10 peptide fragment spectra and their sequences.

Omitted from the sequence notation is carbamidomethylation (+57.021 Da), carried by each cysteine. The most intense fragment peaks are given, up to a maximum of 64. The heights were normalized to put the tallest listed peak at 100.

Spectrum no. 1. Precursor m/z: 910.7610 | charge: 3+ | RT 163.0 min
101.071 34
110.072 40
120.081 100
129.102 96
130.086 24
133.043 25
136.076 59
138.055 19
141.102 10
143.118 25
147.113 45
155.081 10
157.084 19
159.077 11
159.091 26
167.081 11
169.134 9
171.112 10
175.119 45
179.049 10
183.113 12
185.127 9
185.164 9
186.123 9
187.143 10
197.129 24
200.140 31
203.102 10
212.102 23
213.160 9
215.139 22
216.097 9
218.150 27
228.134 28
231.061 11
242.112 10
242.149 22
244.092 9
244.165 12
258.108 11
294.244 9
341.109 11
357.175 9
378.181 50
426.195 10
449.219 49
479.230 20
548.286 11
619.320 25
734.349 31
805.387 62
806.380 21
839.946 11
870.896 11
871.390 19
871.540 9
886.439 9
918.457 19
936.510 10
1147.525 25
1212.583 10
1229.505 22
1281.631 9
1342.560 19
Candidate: GAVN(+0.98)ACHLSCSALLQDNIADAVACAK 85%
Fragment annotation: 101.071 is a2 | 110.072 is imm. H | 129.102 is y1-H2O | 130.086 is y1-NH3 | 133.043 is imm. C(cam) | 147.113 is y1 | 200.140 is a3 | 218.150 is y2 | 228.134 is b3 | 242.149 is internal AVA | 258.108 is internal ADA | 357.175 is internal LQD | 378.181 is y3 | 449.219 is y4 | 548.286 is y5 | 619.320 is y6 | 734.349 is y7 | 805.387 is y8 | 1229.505 is b12

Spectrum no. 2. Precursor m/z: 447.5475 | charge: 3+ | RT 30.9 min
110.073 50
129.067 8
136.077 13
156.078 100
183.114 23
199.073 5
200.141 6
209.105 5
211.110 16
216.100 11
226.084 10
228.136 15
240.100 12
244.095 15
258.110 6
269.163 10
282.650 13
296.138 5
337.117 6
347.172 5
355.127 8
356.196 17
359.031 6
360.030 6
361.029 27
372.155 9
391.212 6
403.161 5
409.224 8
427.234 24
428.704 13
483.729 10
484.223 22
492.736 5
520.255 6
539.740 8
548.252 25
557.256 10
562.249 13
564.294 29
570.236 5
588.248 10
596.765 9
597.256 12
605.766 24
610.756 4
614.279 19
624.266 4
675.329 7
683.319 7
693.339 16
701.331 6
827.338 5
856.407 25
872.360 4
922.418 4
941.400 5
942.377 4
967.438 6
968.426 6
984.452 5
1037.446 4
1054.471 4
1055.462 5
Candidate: LNEQYEHASIH 99%
Fragment annotation: 110.073 is imm. H | 136.077 is imm. Y | 156.078 is y1 | 200.141 is a2 | 209.105 is internal HA | 211.110 is b2-NH3 | 216.100 is internal NE-CO | 226.084 is internal NE-H2O | 228.136 is b2 | 240.100 is internal EQ-H2O | 244.095 is internal NE | 258.110 is internal EQ | 269.163 is y2 | 282.650 is y5²⁺ | 296.138 is internal HAS | 347.172 is y6²⁺ | 356.196 is y3 | 372.155 is internal NEQ | 409.224 is y4-H2O | 427.234 is y4 | 428.704 is y7²⁺ | 483.729 is y8-H2O²⁺ | 484.223 is b8-H2O²⁺ | 492.736 is y8²⁺ | 548.252 is y9-H2O²⁺ | 557.256 is y9²⁺ | 564.294 is y5 | 605.766 is y10-NH3²⁺ | 614.279 is y10²⁺ | 675.329 is y6-H2O | 693.339 is y6 | 856.407 is y7 | 967.438 is b8-H2O | 968.426 is b8-NH3 | 1054.471 is b9-H2O

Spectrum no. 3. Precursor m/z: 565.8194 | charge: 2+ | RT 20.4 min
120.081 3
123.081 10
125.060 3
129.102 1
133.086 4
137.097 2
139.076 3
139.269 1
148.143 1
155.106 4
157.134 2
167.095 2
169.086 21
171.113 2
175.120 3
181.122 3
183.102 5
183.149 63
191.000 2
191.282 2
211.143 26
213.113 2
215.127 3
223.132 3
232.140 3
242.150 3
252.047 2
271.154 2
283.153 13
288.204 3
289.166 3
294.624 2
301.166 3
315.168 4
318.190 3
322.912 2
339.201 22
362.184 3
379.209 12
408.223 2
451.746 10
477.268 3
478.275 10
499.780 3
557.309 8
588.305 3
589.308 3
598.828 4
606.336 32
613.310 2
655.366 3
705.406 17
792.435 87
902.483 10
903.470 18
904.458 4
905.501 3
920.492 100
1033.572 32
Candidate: PLQSVQVFGR 99%
Fragment annotation: 120.081 is imm. F | 175.120 is y1 | 183.149 is a2 | 211.143 is b2 | 232.140 is y2 | 242.150 is internal LQ | 315.168 is internal QSV | 339.201 is b3 | 362.184 is y3-NH3 | 379.209 is y3 | 408.223 is b4-H2O | 451.746 is y8-H2O²⁺ | 478.275 is y4 | 557.309 is precursor-NH3²⁺ | 589.308 is y5-NH3 | 606.336 is y5 | 705.406 is y6 | 792.435 is y7 | 902.483 is y8-H2O | 903.470 is y8-NH3 | 920.492 is y8 | 1033.572 is y9

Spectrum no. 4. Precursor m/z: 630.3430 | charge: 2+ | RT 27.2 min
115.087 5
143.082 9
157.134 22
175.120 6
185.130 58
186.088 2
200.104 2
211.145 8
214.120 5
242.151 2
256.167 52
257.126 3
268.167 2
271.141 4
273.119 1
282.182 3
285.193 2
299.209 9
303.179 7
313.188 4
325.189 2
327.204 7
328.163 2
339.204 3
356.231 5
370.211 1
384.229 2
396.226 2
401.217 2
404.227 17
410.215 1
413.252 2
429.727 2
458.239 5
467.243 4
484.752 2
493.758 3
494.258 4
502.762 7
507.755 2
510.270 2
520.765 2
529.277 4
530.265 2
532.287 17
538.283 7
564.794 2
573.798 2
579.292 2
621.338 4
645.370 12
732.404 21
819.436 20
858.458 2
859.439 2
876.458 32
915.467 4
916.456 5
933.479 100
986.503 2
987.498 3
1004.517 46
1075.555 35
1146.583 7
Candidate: LAAAGGSSLQTQR 99%
Fragment annotation: 115.087 is internal AA-CO | 143.082 is internal AA | 157.134 is a2 | 175.120 is y1 | 185.130 is b2 | 186.088 is internal AGG | 200.104 is internal AAG | 214.120 is internal AAA | 242.151 is internal LQ | 256.167 is b3 | 257.126 is internal AAGG | 271.141 is internal AAAG | 273.119 is internal AGGS | 299.209 is a4 | 303.179 is y2 | 327.204 is b4 | 356.231 is a5 | 384.229 is b5 | 401.217 is y7-H2O²⁺ | 404.227 is y3 | 429.727 is y8-H2O²⁺ | 458.239 is y9-H2O²⁺ | 467.243 is y9²⁺ | 493.758 is y10-H2O²⁺ | 502.762 is y10²⁺ | 510.270 is b7-H2O | 529.277 is y11-H2O²⁺ | 532.287 is y4 | 538.283 is y11²⁺ | 564.794 is y12-H2O²⁺ | 573.798 is y12²⁺ | 621.338 is precursor-H2O²⁺ | 645.370 is y5 | 732.404 is y6 | 819.436 is y7 | 859.439 is y8-NH3 | 876.458 is y8 | 915.467 is y9-H2O | 916.456 is y9-NH3 | 933.479 is y9 | 986.503 is y10-H2O | 987.498 is y10-NH3 | 1004.517 is y10 | 1075.555 is y11 | 1146.583 is y12

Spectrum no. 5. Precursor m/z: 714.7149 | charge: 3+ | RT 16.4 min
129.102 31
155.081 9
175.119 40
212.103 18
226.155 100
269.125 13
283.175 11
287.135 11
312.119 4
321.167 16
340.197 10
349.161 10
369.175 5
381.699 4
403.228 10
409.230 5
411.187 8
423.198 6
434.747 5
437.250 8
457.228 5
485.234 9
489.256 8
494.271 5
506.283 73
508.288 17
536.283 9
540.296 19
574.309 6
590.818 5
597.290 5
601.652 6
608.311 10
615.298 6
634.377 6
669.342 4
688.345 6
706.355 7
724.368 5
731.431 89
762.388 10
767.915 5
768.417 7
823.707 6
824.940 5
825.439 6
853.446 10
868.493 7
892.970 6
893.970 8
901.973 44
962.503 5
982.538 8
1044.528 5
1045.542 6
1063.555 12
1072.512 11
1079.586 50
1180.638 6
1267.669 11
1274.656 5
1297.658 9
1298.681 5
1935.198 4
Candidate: GGPKPGGGPGLSTPGGHPKPPHR 99%
Fragment annotation: 155.081 is internal GP | 175.119 is y1 | 212.103 is b3 | 226.155 is internal PK | 269.125 is internal PGGG | 283.175 is internal GPK | 340.197 is b4 | 349.161 is internal PGGH | 381.699 is b10²⁺ | 409.230 is y3 | 423.198 is internal PGGGPG | 434.747 is y7²⁺ | 437.250 is b5 | 489.256 is y4-NH3 | 494.271 is b6 | 506.283 is y4 | 540.296 is y10²⁺ | 574.309 is internal PGGHPK | 590.818 is y11²⁺ | 608.311 is b8 | 634.377 is y5 | 688.345 is b9-NH3 | 706.355 is b17²⁺ | 731.431 is y6 | 762.388 is b10 | 767.915 is y15²⁺ | 768.417 is y15²⁺ iso1 | 824.940 is y17²⁺ | 825.439 is y17²⁺ iso1 | 853.446 is y18²⁺ | 868.493 is y7 | 892.970 is y19-H2O²⁺ | 901.973 is y19²⁺ | 962.503 is b12 | 982.538 is y9 | 1045.542 is b13-H2O | 1063.555 is b13 | 1079.586 is y10 | 1180.638 is y11 | 1267.669 is y12 | 1274.656 is b16

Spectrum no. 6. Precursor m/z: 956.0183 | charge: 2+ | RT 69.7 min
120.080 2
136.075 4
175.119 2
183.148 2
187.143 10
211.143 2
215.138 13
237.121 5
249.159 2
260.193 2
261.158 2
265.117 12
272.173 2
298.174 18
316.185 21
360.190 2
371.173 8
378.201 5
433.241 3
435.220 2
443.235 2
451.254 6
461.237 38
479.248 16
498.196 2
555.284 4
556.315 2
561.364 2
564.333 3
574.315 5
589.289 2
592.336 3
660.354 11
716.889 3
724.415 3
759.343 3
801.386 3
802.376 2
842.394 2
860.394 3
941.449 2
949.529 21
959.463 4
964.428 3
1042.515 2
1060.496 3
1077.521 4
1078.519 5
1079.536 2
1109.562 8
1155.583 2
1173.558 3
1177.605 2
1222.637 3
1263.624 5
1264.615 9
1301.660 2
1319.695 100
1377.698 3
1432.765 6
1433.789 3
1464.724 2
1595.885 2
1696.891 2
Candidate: TITYIPLCPGAYTVTIK 99%
Fragment annotation: 136.075 is imm. Y | 183.148 is internal IP-CO | 187.143 is a2 | 211.143 is internal IP | 215.138 is b2 | 237.121 is internal TY-CO | 260.193 is y2 | 265.117 is internal TY | 298.174 is b3-H2O | 316.185 is b3 | 360.190 is internal ITY-H2O | 371.173 is internal PLC | 378.201 is internal ITY | 435.220 is internal AYTV | 451.254 is a4 | 461.237 is b4-H2O | 479.248 is b4 | 555.284 is y10²⁺ | 561.364 is y5 | 564.333 is a5 | 574.315 is b5-H2O | 592.336 is b5 | 660.354 is y12²⁺ | 716.889 is y13²⁺ | 724.415 is y6 | 949.529 is y9 | 1109.562 is y10 | 1222.637 is y11 | 1301.660 is y12-H2O | 1319.695 is y12 | 1432.765 is y13 | 1696.891 is y15

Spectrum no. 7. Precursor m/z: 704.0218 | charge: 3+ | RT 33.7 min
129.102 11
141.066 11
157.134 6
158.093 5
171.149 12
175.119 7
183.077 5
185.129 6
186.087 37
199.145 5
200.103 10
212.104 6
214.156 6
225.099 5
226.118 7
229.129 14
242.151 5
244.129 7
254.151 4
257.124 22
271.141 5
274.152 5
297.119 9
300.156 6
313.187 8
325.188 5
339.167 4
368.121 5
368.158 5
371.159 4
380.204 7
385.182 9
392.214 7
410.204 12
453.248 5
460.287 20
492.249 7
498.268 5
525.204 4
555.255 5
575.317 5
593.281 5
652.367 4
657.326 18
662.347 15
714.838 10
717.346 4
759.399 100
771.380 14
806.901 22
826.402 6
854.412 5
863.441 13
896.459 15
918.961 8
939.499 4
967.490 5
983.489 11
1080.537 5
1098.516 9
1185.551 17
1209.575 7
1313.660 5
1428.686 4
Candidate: GGAAQLALDKSDSHPSDALTR 99%
Fragment annotation: 157.134 is internal LA-CO | 158.093 is a3 | 175.119 is y1 | 185.129 is internal LA | 186.087 is b3 | 200.103 is internal AQ | 214.156 is internal QL-CO | 225.099 is internal SH | 229.129 is a4 | 242.151 is internal QL | 244.129 is internal DK | 257.124 is b4 | 271.141 is internal AAQ | 300.156 is internal ALD | 313.187 is internal AQL | 368.158 is b5-NH3 | 371.159 is internal PSDA | 380.204 is y7²⁺ | 385.182 is b5 | 460.287 is y4 | 492.249 is y9²⁺ | 498.268 is b6 | 575.317 is y5 | 593.281 is y11²⁺ | 657.326 is y12²⁺ | 662.347 is y6 | 714.838 is y13²⁺ | 759.399 is y7 | 771.380 is y14²⁺ | 806.901 is y15²⁺ | 863.441 is y16²⁺ | 896.459 is y8 | 918.961 is y17-NH3²⁺ | 983.489 is y9 | 1098.516 is y10 | 1185.551 is y11

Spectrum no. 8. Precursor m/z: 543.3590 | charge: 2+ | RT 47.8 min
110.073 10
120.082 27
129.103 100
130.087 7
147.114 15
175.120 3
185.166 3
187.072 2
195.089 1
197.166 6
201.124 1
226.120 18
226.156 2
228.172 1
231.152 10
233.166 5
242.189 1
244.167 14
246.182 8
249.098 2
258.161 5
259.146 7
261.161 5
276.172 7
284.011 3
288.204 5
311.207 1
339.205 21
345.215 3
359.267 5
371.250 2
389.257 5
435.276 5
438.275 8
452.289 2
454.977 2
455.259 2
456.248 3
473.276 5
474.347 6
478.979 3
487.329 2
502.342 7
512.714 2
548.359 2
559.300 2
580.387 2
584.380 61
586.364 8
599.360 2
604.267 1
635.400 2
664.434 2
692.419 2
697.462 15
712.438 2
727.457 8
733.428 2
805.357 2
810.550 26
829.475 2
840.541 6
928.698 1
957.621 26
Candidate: KFIIPQIVK 99%
Fragment annotation: 120.082 is imm. F | 129.103 is y1-H2O | 130.087 is y1-NH3 | 147.114 is y1 | 226.120 is internal PQ | 228.172 is y2-H2O | 233.166 is internal FI-CO | 244.167 is y4²⁺ | 246.182 is y2 | 258.161 is b2-H2O | 259.146 is b2-NH3 | 261.161 is internal FI | 276.172 is b2 | 339.205 is internal IPQ | 359.267 is y3 | 371.250 is b3-H2O | 389.257 is b3 | 438.275 is internal PQIV | 452.289 is internal IIPQ | 474.347 is a4 | 487.329 is y4 | 502.342 is b4 | 584.380 is y5 | 697.462 is y6 | 727.457 is b6 | 810.550 is y7 | 840.541 is b7 | 957.621 is y8

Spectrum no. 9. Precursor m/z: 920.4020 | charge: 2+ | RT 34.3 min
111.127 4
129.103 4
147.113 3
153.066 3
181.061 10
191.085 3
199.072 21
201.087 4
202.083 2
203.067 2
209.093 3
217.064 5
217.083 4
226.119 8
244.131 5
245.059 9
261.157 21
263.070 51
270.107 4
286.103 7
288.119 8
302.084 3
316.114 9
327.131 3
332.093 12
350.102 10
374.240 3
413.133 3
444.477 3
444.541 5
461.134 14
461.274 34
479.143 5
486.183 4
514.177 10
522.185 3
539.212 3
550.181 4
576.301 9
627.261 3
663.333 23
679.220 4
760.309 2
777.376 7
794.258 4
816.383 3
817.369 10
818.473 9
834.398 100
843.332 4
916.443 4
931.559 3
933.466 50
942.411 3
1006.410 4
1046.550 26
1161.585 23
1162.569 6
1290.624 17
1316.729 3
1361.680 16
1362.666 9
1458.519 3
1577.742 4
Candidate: M(+15.99)DSEAEDLVGNSDSLNK 99%
Fragment annotation: 129.103 is y1-H2O | 147.113 is y1 | 199.072 is b2-CH4SO | 201.087 is internal EA | 202.083 is internal NS | 203.067 is internal DS | 217.083 is internal SE | 244.131 is y2-NH3 | 245.059 is b2-H2O | 261.157 is y2 | 263.070 is b2 | 270.107 is internal SEA-H2O | 286.103 is b3-CH4SO | 288.119 is internal SEA | 316.114 is internal AED | 332.093 is b3-H2O | 350.102 is b3 | 374.240 is y3 | 461.134 is b4-H2O | 461.274 is y4 | 479.143 is b4 | 486.183 is b5-CH4SO | 522.185 is a5 | 550.181 is b5 | 576.301 is y5 | 663.333 is y6 | 679.220 is b6 | 777.376 is y7 | 794.258 is b7 | 816.383 is y8-H2O | 817.369 is y8-NH3 | 834.398 is y8 | 916.443 is y9-NH3 | 933.466 is y9 | 942.411 is b9-CH4SO | 1006.410 is b9 | 1046.550 is y10 | 1161.585 is y11 | 1290.624 is y12 | 1577.742 is y15

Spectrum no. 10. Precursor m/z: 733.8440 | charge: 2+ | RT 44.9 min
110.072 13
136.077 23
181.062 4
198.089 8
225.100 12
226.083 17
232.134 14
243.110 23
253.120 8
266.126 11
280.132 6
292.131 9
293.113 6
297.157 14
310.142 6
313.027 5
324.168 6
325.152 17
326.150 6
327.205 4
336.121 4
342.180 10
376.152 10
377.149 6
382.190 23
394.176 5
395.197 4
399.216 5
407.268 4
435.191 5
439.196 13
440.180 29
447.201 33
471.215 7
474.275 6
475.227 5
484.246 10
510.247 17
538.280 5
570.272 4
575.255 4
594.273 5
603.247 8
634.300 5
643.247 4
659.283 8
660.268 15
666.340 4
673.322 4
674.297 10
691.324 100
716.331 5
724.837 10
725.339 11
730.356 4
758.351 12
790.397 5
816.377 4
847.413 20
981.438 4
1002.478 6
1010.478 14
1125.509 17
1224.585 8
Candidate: QNVDYGVPFHQY 99%
Fragment annotation: 110.072 is imm. H | 136.077 is imm. Y | 225.100 is b2-H2O | 226.083 is b2-NH3 | 243.110 is b2 | 266.126 is internal HQ | 292.131 is y2-H2O | 293.113 is y2-NH3 | 310.142 is y2 | 324.168 is b3-H2O | 325.152 is b3-NH3 | 336.121 is internal DYG | 342.180 is b3 | 382.190 is internal PFH | 435.191 is internal VDYG | 439.196 is b4-H2O | 440.180 is b4-NH3 | 447.201 is y3 | 510.247 is internal PFHQ | 570.272 is b10-H2O²⁺ | 594.273 is y4 | 603.247 is b5-NH3 | 634.300 is b11-H2O²⁺ | 659.283 is b6-H2O | 660.268 is b6-NH3 | 674.297 is y5-NH3 | 691.324 is y5 | 724.837 is precursor-H2O²⁺ | 725.339 is precursor-NH3²⁺ | 758.351 is b7-H2O | 790.397 is y6 | 847.413 is y7 | 1002.478 is b9-H2O | 1010.478 is y8 | 1125.509 is y9 | 1224.585 is y10

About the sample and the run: Species of origin: Homo sapiens. MS/MS fragmentation: HCD.